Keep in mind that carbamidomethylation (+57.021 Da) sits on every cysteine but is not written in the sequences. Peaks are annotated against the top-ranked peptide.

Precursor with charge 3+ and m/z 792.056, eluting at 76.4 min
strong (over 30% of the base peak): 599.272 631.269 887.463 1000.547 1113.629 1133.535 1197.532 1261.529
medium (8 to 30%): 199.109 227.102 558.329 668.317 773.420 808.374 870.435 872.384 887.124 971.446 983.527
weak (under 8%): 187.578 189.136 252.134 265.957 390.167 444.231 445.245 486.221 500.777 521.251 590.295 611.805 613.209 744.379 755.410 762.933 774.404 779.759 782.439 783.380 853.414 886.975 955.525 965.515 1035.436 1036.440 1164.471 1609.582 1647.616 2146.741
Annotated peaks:
189.14 → y(1) +R[+14.0157]
521.25 → y(4) +QGM[+15.9949]
668.32 → y(5) +F
872.38 → y(7) +GM[+15.9949]
1035.44 → y(8) +Y
1164.47 → y(9) +E
1261.53 → y(10) +P
631.27 → y(10)^2
558.33 → b(5)
773.42 → b(7) +SQ
887.46 → b(8) +N
1000.55 → b(9) +I
1113.63 → b(10) +I
808.37 → y(7)-64
971.45 → y(8)-64
1197.53 → y(10)-64
599.27 → y(10)-64^2
755.41 → b(7)-18
870.44 → b(8)-17
983.53 → b(9)-17
199.11 → int. PE-28
227.10 → int. PE
390.17 → int. PEY
445.25 → int. PSLF
1036.44 → y(8) isotope
Possible sequences:
  LPSLFSQNIIPEYGM[+15.9949]FQGM[+15.9949]R[+14.0157]: 0.98
Theoretical neutral mass: 2373.1497 Da; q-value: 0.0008; Source protein: A-kinase anchor protein 8-like (AKAP8L, Q9ULX6); Order taken from the database: L1-F5, S6-Q7, G14-M15, Q17-M19

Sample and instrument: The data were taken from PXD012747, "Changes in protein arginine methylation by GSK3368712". Source species: Homo sapiens. Protein cleavage by trypsin. Note that fragmentation was by HCD.